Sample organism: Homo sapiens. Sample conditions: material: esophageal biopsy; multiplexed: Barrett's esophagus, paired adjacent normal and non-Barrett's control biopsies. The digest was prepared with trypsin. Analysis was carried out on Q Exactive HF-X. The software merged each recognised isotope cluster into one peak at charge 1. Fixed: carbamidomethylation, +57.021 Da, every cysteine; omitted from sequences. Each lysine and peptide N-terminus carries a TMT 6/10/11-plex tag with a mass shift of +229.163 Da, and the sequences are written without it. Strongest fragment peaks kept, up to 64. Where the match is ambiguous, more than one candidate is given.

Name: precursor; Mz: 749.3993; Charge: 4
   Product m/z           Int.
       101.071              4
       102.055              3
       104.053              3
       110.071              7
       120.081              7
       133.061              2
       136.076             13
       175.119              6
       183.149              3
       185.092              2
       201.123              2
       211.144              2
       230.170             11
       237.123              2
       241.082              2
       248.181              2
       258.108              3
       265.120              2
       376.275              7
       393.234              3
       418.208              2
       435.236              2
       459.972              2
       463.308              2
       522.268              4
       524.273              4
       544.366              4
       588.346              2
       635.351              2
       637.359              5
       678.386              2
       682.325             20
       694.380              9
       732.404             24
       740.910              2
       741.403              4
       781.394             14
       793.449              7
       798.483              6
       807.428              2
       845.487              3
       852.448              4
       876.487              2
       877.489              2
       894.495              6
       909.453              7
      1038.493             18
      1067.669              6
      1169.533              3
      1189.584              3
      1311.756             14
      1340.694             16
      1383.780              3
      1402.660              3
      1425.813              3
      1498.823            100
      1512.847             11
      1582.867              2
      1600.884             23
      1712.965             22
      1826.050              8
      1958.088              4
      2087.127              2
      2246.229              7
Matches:
1) YSSDVQEMILSSATADRIPIAVSGVR: 0.99
Mods: only the fixed ones | Molecular formula: C126[13C]4H217N34[15N]O43S | Calculated mass: 2993.5695 Da | Bond coverage: 13 of 25 | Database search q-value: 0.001 | Species: Homo sapiens | Measured neutral mass: 2993.568 Da | Order taken from the database: S2-D4, L10-S11, A13-D16, R17-I18, P19-I20, A21-V25
Fragment annotation: 175.119 y1; 588.346 y6; 798.483 y8; 1067.669 y10; 1425.813 y14; 1512.847 y15; 1712.965 y17; 1826.050 y18; 393.234 b1; 682.325 b4; 781.394 b5; 909.453 b6; 1038.493 b7; 1169.533 b8; 1582.867 y16-NH3; 101.071 imm. Q; 102.055 imm. E; 104.053 imm. M; 136.076 imm. Y; 230.170 tag ion